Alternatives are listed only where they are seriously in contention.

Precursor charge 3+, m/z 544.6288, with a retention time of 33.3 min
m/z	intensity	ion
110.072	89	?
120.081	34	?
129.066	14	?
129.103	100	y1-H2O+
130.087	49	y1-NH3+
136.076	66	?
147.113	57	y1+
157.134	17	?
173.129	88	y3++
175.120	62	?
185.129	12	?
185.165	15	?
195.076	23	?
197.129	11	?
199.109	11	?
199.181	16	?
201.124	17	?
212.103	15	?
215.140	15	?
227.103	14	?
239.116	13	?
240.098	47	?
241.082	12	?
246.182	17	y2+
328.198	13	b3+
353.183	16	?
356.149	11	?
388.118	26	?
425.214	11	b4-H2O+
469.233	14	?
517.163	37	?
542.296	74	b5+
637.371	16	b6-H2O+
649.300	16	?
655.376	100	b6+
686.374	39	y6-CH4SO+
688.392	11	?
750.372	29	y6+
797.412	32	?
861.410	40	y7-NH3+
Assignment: KAQDVLVQEM[Oxidation]EVVK, probability 0.99
Molecular formula: C70H122N18O24S
Calculated mass: 1630.8600 Da
Mass error: +2.8 ppm
Share of listed intensity explained: 49%
Cleavages seen: 7 of 13
Protein match: Cell division cycle 5-like protein (CDC5L, Q99459)
Species: Homo sapiens
Order not fixed by the main ion series: K1-Q3, D4-V5, V7-Q8, E9-E11

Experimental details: The specimen is from Homo sapiens. The sample was digested using trypsin. The peptide ions were fragmented by HCD.